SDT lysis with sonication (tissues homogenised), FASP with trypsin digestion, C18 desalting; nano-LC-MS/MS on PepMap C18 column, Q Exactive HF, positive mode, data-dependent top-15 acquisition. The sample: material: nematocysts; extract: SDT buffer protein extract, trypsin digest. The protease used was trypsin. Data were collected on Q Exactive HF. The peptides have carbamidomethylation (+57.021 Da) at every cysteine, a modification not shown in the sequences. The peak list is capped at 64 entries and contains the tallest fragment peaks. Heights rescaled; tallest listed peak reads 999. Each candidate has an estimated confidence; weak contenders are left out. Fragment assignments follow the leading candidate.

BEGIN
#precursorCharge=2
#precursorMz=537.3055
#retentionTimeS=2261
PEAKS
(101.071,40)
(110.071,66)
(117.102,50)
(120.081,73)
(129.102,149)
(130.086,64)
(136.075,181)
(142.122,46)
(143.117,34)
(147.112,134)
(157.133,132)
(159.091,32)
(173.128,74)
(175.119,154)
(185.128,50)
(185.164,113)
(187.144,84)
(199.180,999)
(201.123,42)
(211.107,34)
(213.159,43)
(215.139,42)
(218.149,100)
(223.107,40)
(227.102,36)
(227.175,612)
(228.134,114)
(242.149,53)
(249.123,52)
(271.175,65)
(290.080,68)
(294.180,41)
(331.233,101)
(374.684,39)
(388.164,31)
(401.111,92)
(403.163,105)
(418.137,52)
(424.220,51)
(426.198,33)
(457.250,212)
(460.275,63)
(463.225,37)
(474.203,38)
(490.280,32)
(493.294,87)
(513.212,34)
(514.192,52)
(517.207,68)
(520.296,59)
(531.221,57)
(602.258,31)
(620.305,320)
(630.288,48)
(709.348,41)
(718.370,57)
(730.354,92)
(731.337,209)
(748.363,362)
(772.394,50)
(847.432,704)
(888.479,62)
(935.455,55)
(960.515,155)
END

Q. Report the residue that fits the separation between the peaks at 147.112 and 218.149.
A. The distance between the peaks is 71.037, which fits the residue mass of alanine (A), 71.037.

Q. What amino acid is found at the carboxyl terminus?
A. Lysine (K)

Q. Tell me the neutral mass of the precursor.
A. The m/z less the proton mass (1.00728), all multiplied by 2, is 1072.596 Da.

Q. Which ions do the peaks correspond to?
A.
y1: 147.112
y2: 218.149
y3: 331.233
y4: 460.275
y5: 620.305
y6: 748.363
y6^2: 374.684
y7: 847.432
y7^2: 424.220
y8: 960.515
b2: 227.175
y1-H2O: 129.102
y1-NH3: 130.086
y2-NH3: 201.123
y6-H2O: 730.354
y6-NH3: 731.337
a2: 199.180
internal LA-CO: 157.133
internal LA: 185.128
internal LV-CO: 185.164
internal LV: 213.159
internal VQ: 228.134
internal CE: 290.080
internal VQC: 388.164
internal CEL: 403.163
internal QCE: 418.137
internal CELA: 474.203
internal VQCE: 517.207
internal QCEL: 531.221
imm(Q): 101.071

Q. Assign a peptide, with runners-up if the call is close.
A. LLVQCELAK, confident